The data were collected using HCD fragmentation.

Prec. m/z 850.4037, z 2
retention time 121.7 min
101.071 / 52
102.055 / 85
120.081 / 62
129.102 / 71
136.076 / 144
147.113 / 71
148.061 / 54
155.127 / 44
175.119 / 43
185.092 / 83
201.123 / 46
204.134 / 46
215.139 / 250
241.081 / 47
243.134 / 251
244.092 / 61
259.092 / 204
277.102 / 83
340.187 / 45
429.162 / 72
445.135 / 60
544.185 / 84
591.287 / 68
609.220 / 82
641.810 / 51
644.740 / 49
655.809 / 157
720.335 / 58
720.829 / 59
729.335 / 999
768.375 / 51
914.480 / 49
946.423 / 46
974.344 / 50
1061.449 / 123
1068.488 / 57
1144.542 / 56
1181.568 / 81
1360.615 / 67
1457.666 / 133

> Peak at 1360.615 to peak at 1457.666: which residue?
The residue mass of proline (P) is 97.053, which matches the gap of 97.051.

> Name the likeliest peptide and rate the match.
LEPSEDDGKPELLEE
Confidence: 0.95
Not ruled out: LEPSEDDGKPLELEE - 0.05
Two adjacent residues could be the other way round.

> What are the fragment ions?
y1 (148.061), y2 (277.102), y8 (914.480), y10 (1144.542), y12 (1360.615), y13 (1457.666), y13²⁺ (729.335), b2 (243.134), b3 (340.187), b10 (1068.488), b12²⁺ (655.809), y2-H2O (259.092), y13-H2O²⁺ (720.335), y13-NH3²⁺ (720.829), a2 (215.139), int(PS) (185.092), int(PSED) (429.162), int(PSEDD) (544.185), imm E (102.055)

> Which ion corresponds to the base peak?
m/z 729.335 is labelled y13²⁺, which refers to the last 13 residues (PSEDDGKPELLEE), charge 2+.

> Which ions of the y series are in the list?
y1, y2, y8, y10, y12 and y13.